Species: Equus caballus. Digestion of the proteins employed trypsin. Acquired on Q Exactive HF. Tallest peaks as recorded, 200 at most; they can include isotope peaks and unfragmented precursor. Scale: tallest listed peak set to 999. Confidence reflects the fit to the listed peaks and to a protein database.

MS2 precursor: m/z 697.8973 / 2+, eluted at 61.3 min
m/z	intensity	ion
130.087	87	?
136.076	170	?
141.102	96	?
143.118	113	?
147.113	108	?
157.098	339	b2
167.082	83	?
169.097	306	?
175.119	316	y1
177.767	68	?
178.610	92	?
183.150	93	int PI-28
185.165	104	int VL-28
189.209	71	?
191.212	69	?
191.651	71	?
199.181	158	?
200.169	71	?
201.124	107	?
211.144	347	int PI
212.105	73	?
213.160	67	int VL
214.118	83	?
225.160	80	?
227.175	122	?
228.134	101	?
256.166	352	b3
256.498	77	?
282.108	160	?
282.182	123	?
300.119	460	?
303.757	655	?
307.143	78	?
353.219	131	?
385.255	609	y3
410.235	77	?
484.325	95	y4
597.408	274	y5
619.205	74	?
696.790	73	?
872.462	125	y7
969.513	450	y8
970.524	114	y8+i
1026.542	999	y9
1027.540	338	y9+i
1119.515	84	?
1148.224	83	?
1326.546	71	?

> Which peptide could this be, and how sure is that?
VGVLGPC[+57.0215]DLVPIR
Reliability: secure, 99%

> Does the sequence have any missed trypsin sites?
None present.